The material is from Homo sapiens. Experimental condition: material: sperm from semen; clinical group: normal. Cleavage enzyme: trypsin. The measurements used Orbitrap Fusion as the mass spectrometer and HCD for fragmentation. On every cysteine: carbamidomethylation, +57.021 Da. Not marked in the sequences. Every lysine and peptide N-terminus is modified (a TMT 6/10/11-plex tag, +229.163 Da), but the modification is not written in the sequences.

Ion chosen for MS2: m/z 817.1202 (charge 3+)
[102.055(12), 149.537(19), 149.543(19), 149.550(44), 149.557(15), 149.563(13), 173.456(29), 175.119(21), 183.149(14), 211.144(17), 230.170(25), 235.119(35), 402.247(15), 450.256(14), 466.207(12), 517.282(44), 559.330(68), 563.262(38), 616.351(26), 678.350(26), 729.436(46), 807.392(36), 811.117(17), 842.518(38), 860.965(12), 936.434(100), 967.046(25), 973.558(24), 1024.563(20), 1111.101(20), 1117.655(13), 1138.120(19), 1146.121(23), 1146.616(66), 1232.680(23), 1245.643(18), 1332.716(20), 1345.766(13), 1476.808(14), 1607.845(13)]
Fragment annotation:
175.119,y1 +R
1117.655,y8
559.330,y8(2+)
1232.680,y9 +D
1345.766,y10 +L
1476.808,y11 +M
1607.845,y12 +M
860.965,y13(2+) +I
967.046,y15(2+) +VI
517.282,b3 +TAD
616.351,b4 +V
729.436,b5 +I
842.518,b6 +I
973.558,b7 +M
1332.716,b10 +MLD
1024.563,b15(2+)
1138.120,b17(2+) +VQ
811.117,parent-H2O(3+)
102.055,imm E
230.170,tag ion
Top candidate: TADVIIMMLDATKGEVQR
How sure: almost certain, 99%
Molecular formula: C100[13C]8H187N25[15N]2O32S2; Mass error: -4.0 ppm; Share of listed intensity explained: 46%; Bond coverage: 10 of 17; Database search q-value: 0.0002; Organism: Homo sapiens; Measured neutral mass: 2448.339 Da; Residues whose order the peaks leave open: T1-D3, A11-E15, V16-Q17